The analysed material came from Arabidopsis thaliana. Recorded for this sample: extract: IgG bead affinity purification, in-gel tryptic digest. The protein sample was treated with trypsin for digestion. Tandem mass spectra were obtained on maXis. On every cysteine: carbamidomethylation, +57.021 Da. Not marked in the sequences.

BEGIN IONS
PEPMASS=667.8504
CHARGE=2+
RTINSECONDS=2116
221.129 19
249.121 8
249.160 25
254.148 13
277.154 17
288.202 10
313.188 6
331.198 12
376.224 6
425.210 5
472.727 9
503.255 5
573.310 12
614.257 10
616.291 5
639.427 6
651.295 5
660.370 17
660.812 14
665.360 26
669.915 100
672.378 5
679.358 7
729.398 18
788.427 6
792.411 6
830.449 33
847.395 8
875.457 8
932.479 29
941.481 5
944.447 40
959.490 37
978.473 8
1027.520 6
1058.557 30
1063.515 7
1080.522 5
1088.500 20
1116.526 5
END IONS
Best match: YLVETGVNVNAR [90%]
Modified residues: none | Chemical formula: C58H95N17O19 | Theoretical neutral mass: 1333.6990 Da | Mass error: -9.6 ppm | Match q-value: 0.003 | Measured neutral mass: 1333.686 Da | Residues the ladder does not order: Y1-L2, N8-R12
Peak assignments: 249.160 [a2] | 277.154 [b2] | 313.188 [internal VNV] | 376.224 [b3] | 573.310 [y5] | 672.378 [y6] | 729.398 [y7] | 830.449 [y8] | 941.481 [y9-H2O] | 959.490 [y9] | 1058.557 [y10]